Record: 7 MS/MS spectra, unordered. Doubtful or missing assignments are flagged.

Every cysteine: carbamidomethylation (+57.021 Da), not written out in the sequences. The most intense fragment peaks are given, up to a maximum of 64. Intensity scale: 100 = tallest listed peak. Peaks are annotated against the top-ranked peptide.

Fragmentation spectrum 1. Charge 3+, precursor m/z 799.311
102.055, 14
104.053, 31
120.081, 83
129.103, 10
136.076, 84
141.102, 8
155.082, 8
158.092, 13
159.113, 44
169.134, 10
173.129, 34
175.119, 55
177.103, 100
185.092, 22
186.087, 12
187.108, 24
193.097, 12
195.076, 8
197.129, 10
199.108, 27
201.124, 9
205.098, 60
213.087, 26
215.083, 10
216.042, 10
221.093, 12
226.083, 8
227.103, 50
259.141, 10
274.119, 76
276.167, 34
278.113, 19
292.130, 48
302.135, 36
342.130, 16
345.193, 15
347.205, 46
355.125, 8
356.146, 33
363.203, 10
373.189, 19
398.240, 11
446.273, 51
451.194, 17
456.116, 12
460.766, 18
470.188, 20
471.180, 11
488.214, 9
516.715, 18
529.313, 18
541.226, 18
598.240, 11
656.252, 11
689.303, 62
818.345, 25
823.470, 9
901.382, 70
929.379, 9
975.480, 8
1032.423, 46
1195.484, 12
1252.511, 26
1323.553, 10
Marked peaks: 175.12: y(1), 276.17: y(2), 347.21: y(3), 446.27: y(4), 689.30: y(5), 818.35: y(6), 205.10: b(2), 292.13: b(3), 158.09: y(1)-NH3, 259.14: y(2)-NH3, 901.38: y(7)-H3PO4, 451.19: y(7)-H3PO4++, 1032.42: y(8)-H3PO4, 516.72: y(8)-H3PO4++, 1195.48: y(9)-H3PO4, 1252.51: y(10)-H3PO4, 1323.55: y(11)-H3PO4, 274.12: b(3)-H2O, 373.19: b(4)-H2O, 488.21: b(5)-H2O, 177.10: a(2), 159.11: internal SV-CO, 185.09: internal DP-CO, 186.09: internal NA, 187.11: internal SV, 193.10: internal GY-CO, 199.11: internal PE-CO, 213.09: internal DP, 221.09: internal GY, 227.10: internal PE, 302.14: internal SVD, 342.13: internal DPE, 356.15: internal PEE, 470.19: internal PEEN, 541.23: internal PEENA, 102.06: immonium E, 104.05: immonium M, 120.08: immonium F, 136.08: immonium Y, 216.04: immonium Y(ph)
Possible sequences:
#1 GFSVDPEENAGYMT[+79.9663]EY[+79.9663]VATR 99%
Modifications: phosphorylation on T14 and phosphorylation on Y16
Calculated monoisotopic mass: 2394.9117 Da
From protein: Mitogen-activated protein kinase (mak-1, Q7RVR1)

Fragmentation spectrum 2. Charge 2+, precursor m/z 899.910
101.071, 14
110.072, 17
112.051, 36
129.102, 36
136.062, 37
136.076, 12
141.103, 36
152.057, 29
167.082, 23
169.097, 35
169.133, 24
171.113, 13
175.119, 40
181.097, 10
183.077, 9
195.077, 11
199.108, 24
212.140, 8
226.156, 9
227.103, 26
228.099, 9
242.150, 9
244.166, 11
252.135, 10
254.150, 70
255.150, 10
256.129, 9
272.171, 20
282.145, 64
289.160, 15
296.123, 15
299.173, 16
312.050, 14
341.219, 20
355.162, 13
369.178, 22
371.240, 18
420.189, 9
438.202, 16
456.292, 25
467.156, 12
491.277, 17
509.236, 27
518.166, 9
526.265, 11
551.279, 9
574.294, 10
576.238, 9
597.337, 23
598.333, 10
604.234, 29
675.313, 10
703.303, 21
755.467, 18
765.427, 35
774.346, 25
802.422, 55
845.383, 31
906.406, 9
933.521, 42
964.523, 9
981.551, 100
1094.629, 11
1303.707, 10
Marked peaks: 175.12: y(1), 456.29: y(4), 981.55: y(9), 491.28: y(9)++, 1094.63: y(10), 467.16: b(4), 964.52: y(9)-NH3, 183.08: b(2)-H3PO4, 282.15: b(3)-H3PO4, 369.18: b(4)-H3PO4, 526.27: internal PEGNK
Possible sequences:
#1 [+42.0106]-AS[+79.9663]VSS[+79.9663]ALPEGNKPALR 55%
#2 [+42.0106]-ASVS[+79.9663]S[+79.9663]ALPEGNKPALR 40%
The site of the modification is ambiguous.
From protein: Delta-12 fatty acid desaturase (ods, Q7S463)

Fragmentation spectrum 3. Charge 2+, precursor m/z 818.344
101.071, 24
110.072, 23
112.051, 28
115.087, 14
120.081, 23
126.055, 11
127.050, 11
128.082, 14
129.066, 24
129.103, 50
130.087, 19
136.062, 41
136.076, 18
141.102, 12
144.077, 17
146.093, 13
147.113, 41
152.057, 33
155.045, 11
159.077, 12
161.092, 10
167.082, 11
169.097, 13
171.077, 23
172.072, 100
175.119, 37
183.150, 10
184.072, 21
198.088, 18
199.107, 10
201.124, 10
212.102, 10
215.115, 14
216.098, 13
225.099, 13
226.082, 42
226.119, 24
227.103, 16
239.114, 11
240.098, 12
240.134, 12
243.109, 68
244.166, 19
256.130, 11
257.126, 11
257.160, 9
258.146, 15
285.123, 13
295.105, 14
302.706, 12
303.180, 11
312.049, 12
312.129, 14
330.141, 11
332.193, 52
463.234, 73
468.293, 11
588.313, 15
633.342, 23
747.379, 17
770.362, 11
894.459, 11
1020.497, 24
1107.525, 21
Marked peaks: 147.11: y(1), 332.19: y(3), 463.23: y(4), 633.34: y(6), 747.38: y(7), 894.46: y(8), 172.07: b(2), 243.11: b(3), 330.14: b(4), 129.10: y(1)-H2O, 130.09: y(1)-NH3, 257.16: y(2)-H2O, 258.15: y(2)-NH3, 1020.50: y(10)-H3PO4, 1107.53: y(11)-H3PO4, 155.05: b(2)-NH3, 225.10: b(3)-H2O, 226.08: b(3)-NH3, 312.13: b(4)-H2O, 144.08: a(2), 215.12: a(3), 129.07: internal GA, 159.08: internal AS, 198.09: internal GAS-H2O, 216.10: internal GAS, 101.07: immonium Q, 120.08: immonium F
Possible sequences:
#1 NGASTSGS[+79.9663]FNGIMGQK 65%
#2 NGASTS[+79.9663]GSFNGIMGQK 30%
The site of the modification is ambiguous.
From protein: RCM-1 (rcm-1, V5INE2)

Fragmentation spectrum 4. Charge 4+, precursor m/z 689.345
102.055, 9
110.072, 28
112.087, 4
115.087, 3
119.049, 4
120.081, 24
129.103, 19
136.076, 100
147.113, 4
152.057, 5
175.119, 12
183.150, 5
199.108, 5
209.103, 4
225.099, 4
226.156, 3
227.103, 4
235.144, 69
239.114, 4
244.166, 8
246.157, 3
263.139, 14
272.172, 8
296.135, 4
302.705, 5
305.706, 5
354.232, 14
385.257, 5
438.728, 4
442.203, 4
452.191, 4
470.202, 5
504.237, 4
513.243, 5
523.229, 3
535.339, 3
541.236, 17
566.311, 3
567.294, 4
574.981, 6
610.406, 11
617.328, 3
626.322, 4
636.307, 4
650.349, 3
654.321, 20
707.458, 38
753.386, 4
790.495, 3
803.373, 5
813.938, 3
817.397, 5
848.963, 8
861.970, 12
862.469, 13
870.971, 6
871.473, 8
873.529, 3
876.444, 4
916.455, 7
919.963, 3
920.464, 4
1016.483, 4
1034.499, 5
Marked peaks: 175.12: y(1), 272.17: y(2), 385.26: y(3), 610.41: y(5), 305.71: y(5)++, 707.46: y(6), 354.23: y(6)++, 919.96: y(16)++, 263.14: b(2), 803.37: b(8), 916.46: b(9), 790.50: y(7)-H3PO4, 870.97: y(16)-H3PO4++, 654.32: b(13)-H2O++, 235.14: a(2), 199.11: internal PT, 209.10: internal HA, 225.10: internal SH, 226.16: internal PK, 239.11: internal TH, 296.14: internal SHA, 110.07: immonium H, 112.09: immonium R-NH3, 136.08: immonium Y, 871.47: y(16)-H3PO4++ M+1, 920.46: y(16)++ M+1
Possible sequences:
#1 YVSGTSHALPPTNTHTTTT[+79.9663]PPKLPR 45%
#2 YVSGTSHALPPTNTHT[+79.9663]TTTPPKLPR 10%
#3 YVSGTSHALPPT[+79.9663]NTHTTTTPPKLPR 10%
#4 YVSGTSHALPPTNT[+79.9663]HTTTTPPKLPR 10%
The site of the modification is ambiguous.

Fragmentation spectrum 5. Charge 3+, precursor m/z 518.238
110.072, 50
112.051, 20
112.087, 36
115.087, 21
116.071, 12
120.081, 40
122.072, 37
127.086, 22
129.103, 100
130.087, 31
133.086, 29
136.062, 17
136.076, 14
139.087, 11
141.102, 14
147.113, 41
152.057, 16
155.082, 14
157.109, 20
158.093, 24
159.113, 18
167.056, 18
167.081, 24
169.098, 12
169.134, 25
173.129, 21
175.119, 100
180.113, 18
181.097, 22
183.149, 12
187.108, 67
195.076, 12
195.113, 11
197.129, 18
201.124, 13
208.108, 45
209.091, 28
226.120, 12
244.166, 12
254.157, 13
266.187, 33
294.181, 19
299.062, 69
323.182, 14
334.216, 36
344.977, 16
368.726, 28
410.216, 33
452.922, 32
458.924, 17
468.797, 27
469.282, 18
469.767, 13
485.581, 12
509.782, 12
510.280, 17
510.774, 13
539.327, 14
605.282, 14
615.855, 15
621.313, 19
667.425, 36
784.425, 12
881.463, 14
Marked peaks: 147.11: y(1), 244.17: y(2), 667.43: y(6), 334.22: y(6)++, 129.10: y(1)-H2O, 130.09: y(1)-NH3, 368.73: y(7)-H3PO4++, 167.08: b(2)-H3PO4, 323.18: b(3)-H3PO4, 410.22: b(4)-H3PO4, 621.31: b(6)-H3PO4, 485.58: p-H3PO4+++, 112.09: immonium R-NH3
Possible sequences:
#1 S[+79.9663]PRSPNS[+79.9663]PLRGPK 90%
#2 SPRS[+79.9663]PNS[+79.9663]PLRGPK 10%
The site of the modification is ambiguous.
Modifications: phosphorylation on S1 and phosphorylation on S7
Calculated monoisotopic mass: 1551.6960 Da
From protein: Uncharacterized protein (NCU07192, Q1K5V2)

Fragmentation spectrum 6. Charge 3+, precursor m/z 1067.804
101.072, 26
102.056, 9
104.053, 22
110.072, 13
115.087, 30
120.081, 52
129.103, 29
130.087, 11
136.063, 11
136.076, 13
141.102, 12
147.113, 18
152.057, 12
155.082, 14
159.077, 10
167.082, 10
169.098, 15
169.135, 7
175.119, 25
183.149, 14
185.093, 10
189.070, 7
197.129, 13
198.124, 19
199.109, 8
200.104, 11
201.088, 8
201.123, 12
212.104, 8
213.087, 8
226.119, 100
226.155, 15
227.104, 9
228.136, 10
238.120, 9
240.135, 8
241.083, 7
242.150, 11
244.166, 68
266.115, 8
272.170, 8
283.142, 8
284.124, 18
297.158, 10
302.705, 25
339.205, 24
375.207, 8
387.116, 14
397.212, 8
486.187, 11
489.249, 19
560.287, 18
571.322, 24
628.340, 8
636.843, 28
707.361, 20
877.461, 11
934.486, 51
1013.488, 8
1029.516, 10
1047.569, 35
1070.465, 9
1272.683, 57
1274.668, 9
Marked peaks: 147.11: y(1), 244.17: y(2), 375.21: y(3), 489.25: y(5), 560.29: y(6), 707.36: y(7), 877.46: y(9), 934.49: y(10), 1047.57: y(11), 1272.68: y(13), 636.84: y(13)++, 129.10: y(1)-H2O, 130.09: y(1)-NH3, 226.16: y(2)-H2O, 387.12: b(4)-H3PO4, 486.19: b(5)-H3PO4, 141.10: internal AP-CO, 159.08: internal TG, 169.10: internal AP, 189.07: internal GM, 198.12: internal PQ-CO, 201.09: internal EA, 226.12: internal PQ, 228.14: internal LGG, 240.14: internal AAP, 242.15: internal QL, 297.16: internal APQ, 339.21: internal PQL, 101.07: immonium Q, 102.06: immonium E, 104.05: immonium M, 120.08: immonium F
Possible sequences:
#1 S[+79.9663]DSDVADRNQGGSTGMEAAPQLGGLFAGGMPK 40%
#2 SDS[+79.9663]DVADRNQGGSTGMEAAPQLGGLFAGGMPK 35%
#3 SDSDVADRNQGGS[+79.9663]TGMEAAPQLGGLFAGGMPK 5%
The site of the modification is ambiguous.
From protein: WH2 domain-containing protein (NCU03089, Q7SCZ7)

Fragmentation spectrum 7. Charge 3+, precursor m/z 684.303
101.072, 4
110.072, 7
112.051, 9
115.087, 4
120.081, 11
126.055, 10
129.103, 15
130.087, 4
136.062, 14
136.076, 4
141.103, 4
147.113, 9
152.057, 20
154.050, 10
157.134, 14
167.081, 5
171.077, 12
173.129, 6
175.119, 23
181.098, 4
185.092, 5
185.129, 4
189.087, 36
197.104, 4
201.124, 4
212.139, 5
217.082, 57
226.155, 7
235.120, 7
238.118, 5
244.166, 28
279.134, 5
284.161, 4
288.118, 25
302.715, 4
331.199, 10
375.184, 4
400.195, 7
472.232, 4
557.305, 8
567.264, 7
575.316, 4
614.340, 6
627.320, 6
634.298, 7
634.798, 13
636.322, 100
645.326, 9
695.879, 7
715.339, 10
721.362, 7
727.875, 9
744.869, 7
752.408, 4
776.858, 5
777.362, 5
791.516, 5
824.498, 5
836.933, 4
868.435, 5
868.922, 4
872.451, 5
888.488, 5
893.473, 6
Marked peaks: 147.11: y(1), 244.17: y(2), 331.20: y(3), 888.49: y(8), 217.08: b(2), 288.12: b(3), 129.10: y(1)-H2O, 130.09: y(1)-NH3, 226.16: y(2)-H2O, 776.86: y(14)-H3PO4++, 868.92: y(16)-H3PO4++, 189.09: a(2), 645.33: internal PLSM[+15.9949]LS, 777.36: y(14)-H3PO4++ M+1
Possible sequences:
#1 SEAIAS[+79.9663]SRNS[+79.9663]PLSM[+15.9949]LSPK 50%
#2 SEAIASS[+79.9663]RNS[+79.9663]PLSM[+15.9949]LSPK 35%
#3 SEAIASSRNS[+79.9663]PLS[+79.9663]M[+15.9949]LSPK 5%
The site of the modification is ambiguous.
From protein: SURF6-domain-containing protein (NCU06090, Q7S482)

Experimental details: The sample comes from Neurospora crassa. Protease for the digest: trypsin. These spectra were measured on Q Exactive.